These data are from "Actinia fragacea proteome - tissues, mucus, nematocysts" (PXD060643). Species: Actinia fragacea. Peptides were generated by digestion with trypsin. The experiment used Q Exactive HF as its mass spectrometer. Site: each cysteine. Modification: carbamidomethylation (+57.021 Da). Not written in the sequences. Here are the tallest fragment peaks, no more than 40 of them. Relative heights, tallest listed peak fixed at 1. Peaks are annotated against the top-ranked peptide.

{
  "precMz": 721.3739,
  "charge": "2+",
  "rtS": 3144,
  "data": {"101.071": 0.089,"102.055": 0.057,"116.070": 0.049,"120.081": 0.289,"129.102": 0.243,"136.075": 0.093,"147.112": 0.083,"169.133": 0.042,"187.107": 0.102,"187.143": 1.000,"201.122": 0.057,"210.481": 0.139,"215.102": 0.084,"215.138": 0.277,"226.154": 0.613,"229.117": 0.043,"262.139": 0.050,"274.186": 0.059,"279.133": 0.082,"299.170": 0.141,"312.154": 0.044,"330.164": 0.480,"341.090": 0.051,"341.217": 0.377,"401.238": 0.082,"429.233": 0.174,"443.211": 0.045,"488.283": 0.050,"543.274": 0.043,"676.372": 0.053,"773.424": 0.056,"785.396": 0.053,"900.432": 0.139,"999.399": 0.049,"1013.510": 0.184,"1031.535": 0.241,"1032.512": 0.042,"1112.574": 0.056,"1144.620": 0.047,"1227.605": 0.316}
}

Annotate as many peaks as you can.
116.070 -> y(1) +P | 341.217 -> y(3) +PK | 543.274 -> y(5) +SD | 785.396 -> y(7) +IE | 900.432 -> y(8) +D | 1013.510 -> y(9) +I | 1112.574 -> y(10) +V | 1227.605 -> y(11) +D | 215.138 -> b(2) +TI | 330.164 -> b(3) +D | 429.233 -> b(4) +V | 226.154 -> y(2)-H2O | 312.154 -> b(3)-H2O | 187.143 -> a(2) | 401.238 -> a(4) | 187.107 -> internal-DV-CO | 201.122 -> internal-ID-CO | 215.102 -> internal-DV | 229.117 -> internal-ID | 443.211 -> internal-DVID | 102.055 -> imm. E

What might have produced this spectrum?
  TIDVIDIESDPKP, probability 99%

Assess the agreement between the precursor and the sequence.
Calc. m/z 721.3747, error -1.1 ppm.

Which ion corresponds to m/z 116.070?
m/z 116.070: y(1), the last residue (P), charge 1+.

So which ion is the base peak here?
That's a(2) at m/z 187.143, in other words the first 2 residues (TI), charge 1+, minus CO.

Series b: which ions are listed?
b2, b3 and b4.